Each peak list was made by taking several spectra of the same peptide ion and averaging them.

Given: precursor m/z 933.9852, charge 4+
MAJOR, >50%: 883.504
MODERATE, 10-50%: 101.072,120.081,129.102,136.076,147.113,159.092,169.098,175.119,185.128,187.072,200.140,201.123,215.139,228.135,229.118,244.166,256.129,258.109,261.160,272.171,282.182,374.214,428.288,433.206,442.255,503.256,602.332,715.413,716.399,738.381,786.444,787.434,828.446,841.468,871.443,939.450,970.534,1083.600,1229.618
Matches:
- GESTGVALIFVN[+0.9840]GEGENVIGIHAGANAALSPALVEAQR (prob. 65%)
- GESTGVALIFVNGEGENVIGIHAGAN[+0.9840]AALSPALVEAQR (prob. 10%)
- GESTGVALIFVNGEGEN[+0.9840]VIGIHAGANAALSPALVEAQR (prob. 10%)
The doubt is over which residue is modified.
Protein: Ribokinase (rbsK, P0A9J6)
Protein's organism: Escherichia coli
Assignments (first sequence):
| m/z | ion |
|---|---|
| 883.50 | y8 |
| 120.08 | immonium F |
| 970.53 | y9 |
| 715.41 | y6 |
| 602.33 | y5 |
| 175.12 | y1 |
| 503.26 | y4 |
| 442.26 | y8²⁺ |
| 169.10 | internal-PA |
| 786.44 | y7 |
| 187.07 | b2 |
| 228.14 | internal-GVA |
| 201.12 | internal-LS |
| 101.07 | immonium Q |
| 256.13 | internal-SPA |
| 374.21 | y3 |
| 229.12 | internal-VE |
| 261.16 | internal-IF |
| 282.18 | internal-PAL |
| 828.45 | b9 |
| 185.13 | internal-AL |
| 1229.62 | b13-NH3 |
| 1083.60 | y10 |
| 787.43 | y7 iso1 |

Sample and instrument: Derived from Escherichia coli. Fragmentation used: HCD.